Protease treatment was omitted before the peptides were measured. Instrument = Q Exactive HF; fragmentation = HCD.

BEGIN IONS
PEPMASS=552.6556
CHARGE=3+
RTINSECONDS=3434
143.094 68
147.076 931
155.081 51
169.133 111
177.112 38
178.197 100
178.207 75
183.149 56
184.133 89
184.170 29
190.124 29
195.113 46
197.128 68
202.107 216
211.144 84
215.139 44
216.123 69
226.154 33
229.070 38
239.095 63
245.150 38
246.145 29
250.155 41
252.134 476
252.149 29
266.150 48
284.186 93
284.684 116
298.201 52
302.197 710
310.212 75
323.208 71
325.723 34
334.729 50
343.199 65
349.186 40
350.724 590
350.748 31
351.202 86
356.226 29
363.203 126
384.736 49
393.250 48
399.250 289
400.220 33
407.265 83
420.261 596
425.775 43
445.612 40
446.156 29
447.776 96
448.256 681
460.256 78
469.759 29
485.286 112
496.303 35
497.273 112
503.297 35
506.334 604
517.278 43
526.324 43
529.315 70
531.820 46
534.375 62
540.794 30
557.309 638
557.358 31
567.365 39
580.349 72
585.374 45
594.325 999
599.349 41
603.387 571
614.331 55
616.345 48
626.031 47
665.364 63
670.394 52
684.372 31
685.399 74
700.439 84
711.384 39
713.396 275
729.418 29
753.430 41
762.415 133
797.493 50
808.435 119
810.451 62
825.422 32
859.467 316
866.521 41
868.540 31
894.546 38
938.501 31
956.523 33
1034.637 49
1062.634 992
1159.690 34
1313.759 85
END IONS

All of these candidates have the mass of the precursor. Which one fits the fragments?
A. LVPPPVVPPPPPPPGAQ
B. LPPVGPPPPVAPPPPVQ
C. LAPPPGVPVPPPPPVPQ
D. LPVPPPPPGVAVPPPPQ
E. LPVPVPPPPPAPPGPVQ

E

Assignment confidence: almost certain
Peak labels:
m/z 594.325: y6
m/z 1062.634: b11
m/z 147.076: y1
m/z 448.256: int(PPGPV)
m/z 557.309: int(PPPPPA)
m/z 506.334: b5
m/z 603.387: b6
m/z 252.134: int(PPG)
m/z 859.467: y9
m/z 762.415: y8
m/z 363.203: int(PPPA)
m/z 497.273: y5
m/z 169.133: int(PV-CO)
m/z 351.202: int(PGPV)
m/z 1313.759: b14
m/z 211.144: b2
m/z 700.439: b7
m/z 407.265: b4
m/z 460.256: int(PPPPA)
m/z 310.212: b3
m/z 197.128: int(PV)
m/z 343.199: y3
m/z 665.364: y7
m/z 183.149: a2
m/z 155.081: int(PG)
m/z 797.493: b8
m/z 1034.637: a11
m/z 266.150: int(PPA)
m/z 393.250: int(PVPV)
m/z 195.113: int(PP)
m/z 585.374: b6-H2O
m/z 517.278: int(PPAPPG)
m/z 349.186: int(PPGP)
m/z 894.546: b9
m/z 1159.690: b12
m/z 400.220: y4
m/z 956.523: y10
m/z 246.145: y2